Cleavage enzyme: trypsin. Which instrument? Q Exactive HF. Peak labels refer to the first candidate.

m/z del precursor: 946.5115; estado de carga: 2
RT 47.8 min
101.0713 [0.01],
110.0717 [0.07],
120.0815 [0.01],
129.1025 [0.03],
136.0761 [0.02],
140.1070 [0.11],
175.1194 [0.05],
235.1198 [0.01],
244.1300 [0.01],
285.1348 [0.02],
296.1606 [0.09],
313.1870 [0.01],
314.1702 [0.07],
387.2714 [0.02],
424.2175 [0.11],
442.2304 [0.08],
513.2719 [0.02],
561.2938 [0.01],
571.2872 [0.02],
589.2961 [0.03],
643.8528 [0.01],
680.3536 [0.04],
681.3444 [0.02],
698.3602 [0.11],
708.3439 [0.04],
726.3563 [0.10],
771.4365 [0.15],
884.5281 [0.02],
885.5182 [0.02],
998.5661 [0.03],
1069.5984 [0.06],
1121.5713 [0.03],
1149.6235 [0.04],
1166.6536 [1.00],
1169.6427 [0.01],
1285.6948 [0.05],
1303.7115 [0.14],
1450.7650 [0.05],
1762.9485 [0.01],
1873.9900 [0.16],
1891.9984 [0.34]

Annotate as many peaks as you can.
175.12 y1, 387.27 y3, 771.44 y7, 884.53 y8, 998.57 y9, 1069.60 y10, 1166.65 y11, 1303.71 y12, 1450.77 y13, 1762.95 y15, 314.17 b2, 442.23 b3, 589.30 b4, 726.36 b5, 1121.57 b9, 561.29 b9++, 1149.62 y11-NH3, 1285.69 y12-H2O, 643.85 y12-NH3++, 296.16 b2-H2O, 424.22 b3-H2O, 571.29 b4-H2O, 708.34 b5-H2O, 698.36 a5, 1892.00 p, 235.12 int(HP), 285.13 int(FH), 313.19 int(K(+56.03)Q), 101.07 imm Q, 110.07 imm H, 120.08 imm F

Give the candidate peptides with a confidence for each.
- EK(+56.03)QFHPANLPASEVLR: fairly high, 90%

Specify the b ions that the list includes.
b2, b3, b4, b5 and b9.

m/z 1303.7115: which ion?
m/z 1303.7115 = y12; the last 12 residues (HPANLPASEVLR), charge 1+.